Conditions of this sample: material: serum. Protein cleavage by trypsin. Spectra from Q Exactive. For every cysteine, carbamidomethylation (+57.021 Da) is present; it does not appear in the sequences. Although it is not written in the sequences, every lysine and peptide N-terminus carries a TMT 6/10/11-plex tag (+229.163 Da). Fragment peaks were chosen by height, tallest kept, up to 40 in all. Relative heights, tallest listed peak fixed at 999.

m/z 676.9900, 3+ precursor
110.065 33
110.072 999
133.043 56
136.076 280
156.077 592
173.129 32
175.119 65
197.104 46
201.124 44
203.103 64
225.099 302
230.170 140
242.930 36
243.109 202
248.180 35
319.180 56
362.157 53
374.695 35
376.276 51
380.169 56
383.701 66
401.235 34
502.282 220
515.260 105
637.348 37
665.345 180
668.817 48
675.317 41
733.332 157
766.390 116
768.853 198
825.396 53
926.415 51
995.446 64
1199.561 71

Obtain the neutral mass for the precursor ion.
It is 2027.948 Da, since (m/z − 1.00728) × 3 gives that value.

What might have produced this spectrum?
GNTYTCSVSHEALHSH (0.99)

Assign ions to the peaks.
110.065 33 ?
110.072 999 imm(H)
133.043 56 imm(C(cam))
136.076 280 imm(Y)
156.077 592 y1
173.129 32 ?
175.119 65 ?
197.104 46 ?
201.124 44 ?
203.103 64 ?
225.099 302 y2-H2O
230.170 140 whole tag
242.930 36 ?
243.109 202 y2
248.180 35 ?
319.180 56 ?
362.157 53 y3-H2O
374.695 35 ?
376.276 51 ?
380.169 56 y3
383.701 66 ?
401.235 34 b2
502.282 220 b3
515.260 105 ?
637.348 37 a4
665.345 180 b4
668.817 48 b10^2
675.317 41 y6-H2O
733.332 157 b11^2
766.390 116 b5
768.853 198 b12^2
825.396 53 b13^2
926.415 51 b6
995.446 64 b7-H2O
1199.561 71 b9

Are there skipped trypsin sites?
No site was missed.

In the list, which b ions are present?
b2, b3, b4, b5, b6, b9, b10, b11, b12 and b13.